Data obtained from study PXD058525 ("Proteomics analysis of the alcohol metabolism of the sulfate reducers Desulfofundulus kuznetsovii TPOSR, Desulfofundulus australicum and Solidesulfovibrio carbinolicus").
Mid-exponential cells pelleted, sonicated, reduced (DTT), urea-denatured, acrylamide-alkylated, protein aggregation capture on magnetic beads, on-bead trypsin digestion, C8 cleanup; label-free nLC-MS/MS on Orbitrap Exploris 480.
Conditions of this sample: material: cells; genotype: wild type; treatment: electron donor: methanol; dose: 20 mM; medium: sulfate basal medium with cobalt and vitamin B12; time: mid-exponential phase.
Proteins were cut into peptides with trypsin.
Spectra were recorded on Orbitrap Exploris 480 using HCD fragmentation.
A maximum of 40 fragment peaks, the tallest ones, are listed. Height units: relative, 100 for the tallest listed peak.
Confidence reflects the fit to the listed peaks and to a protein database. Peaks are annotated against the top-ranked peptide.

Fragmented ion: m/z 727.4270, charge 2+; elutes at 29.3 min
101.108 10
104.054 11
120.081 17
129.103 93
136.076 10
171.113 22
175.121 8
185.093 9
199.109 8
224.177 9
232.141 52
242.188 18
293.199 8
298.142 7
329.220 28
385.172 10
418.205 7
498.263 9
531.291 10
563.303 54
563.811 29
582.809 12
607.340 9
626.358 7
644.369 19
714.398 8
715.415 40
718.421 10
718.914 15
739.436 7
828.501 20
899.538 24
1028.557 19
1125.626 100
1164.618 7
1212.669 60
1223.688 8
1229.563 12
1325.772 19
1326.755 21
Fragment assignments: {"y1 +R": 175.121, "y2 +G": 232.141, "y4 +AD": 418.205, "y5 +I": 531.291, "y6 +L": 644.369, "y7 +A": 715.415, "y8 +I": 828.501, "y9 +A": 899.538, "y11 +PE": 1125.626, "y12 +S": 1212.669, "y13 +L": 1325.772, "b2 +KL": 242.188, "b3 +S": 329.220, "b6 +PEA": 626.358, "b7 +I": 739.436, "b2-H2O": 224.177, "a1": 101.108, "prec-H2O++": 718.421, "prec-NH3++": 718.914, "internal-SP": 185.093, "internal-PEA": 298.142, "internal-SPEA": 385.172}
Candidate: KLSPEAIALIADGR - 0.99
Mods: none | Elemental formula: C64H112N18O20 | Monoisotopic mass: 1452.8300 Da | Precursor error: +6.5 ppm | Share of listed intensity explained: 58% | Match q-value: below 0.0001 | From protein: Signal peptide peptidase SppA (sppA, A0A4P6HI07) | Location: 215-228 | Stretches of unproven order: P4-E5, A11-D12